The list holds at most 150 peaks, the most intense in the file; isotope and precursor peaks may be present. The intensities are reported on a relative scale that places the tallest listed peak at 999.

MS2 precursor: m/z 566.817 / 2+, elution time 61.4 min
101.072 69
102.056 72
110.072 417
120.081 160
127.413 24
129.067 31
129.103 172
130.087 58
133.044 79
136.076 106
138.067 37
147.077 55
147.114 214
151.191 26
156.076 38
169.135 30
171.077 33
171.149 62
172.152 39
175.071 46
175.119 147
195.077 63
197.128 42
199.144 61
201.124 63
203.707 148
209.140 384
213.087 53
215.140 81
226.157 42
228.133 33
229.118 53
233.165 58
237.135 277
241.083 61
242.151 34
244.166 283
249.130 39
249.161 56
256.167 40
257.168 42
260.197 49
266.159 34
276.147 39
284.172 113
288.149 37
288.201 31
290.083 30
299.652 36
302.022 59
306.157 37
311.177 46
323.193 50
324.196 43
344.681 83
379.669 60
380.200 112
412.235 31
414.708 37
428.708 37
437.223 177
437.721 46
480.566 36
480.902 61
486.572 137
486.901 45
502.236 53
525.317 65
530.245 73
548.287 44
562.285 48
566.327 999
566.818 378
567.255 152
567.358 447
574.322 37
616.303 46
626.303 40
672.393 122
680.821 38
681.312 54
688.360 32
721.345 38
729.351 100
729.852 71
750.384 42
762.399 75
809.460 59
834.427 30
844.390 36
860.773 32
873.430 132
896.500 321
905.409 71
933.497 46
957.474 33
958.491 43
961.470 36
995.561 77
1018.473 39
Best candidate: HVSHLNANIK
Confidence: 99%
Close rivals: none
Molecular formula: C49H81N17O14
Monoisotopic mass: 1131.6149 Da
Matched intensity: 35%
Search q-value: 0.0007
Protein: NADH dehydrogenase [ubiquinone] 1 alpha subcomplex subunit 9, mitochondrial (NDUFA9, Q16795)
Residues: 166-175
Organism: Homo sapiens
Precursor neutral mass: 1131.619 Da
Termini: one end was not made by the enzyme
Residues whose order the peaks leave open: none
Fragment assignments:
imm(H): 110.072
y1-H2O+: 129.103
y1-NH3+: 130.087
y1+: 147.114
a2+: 209.140
b2+: 237.135
y2+: 260.197
b3-H2O+: 306.157
b6++: 344.681
b7++: 380.200
b8-NH3++: 428.708
b8++: 437.223
b8++ isotope: 437.721
precursor++: 566.818
b5+: 574.322
y6+: 672.393
b6+: 688.360
y7+: 809.460
b8+: 873.430
y8+: 896.500
y9+: 995.561

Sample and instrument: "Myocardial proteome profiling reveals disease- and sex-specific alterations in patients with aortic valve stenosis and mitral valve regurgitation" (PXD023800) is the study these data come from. The biological material was derived from Homo sapiens. Experimental condition: run type: pooled QC; method: Q Exactive HF-X, label-free data-dependent acquisition, unfractionated. The proteins underwent trypsin digestion. Peptide fragmentation: HCD.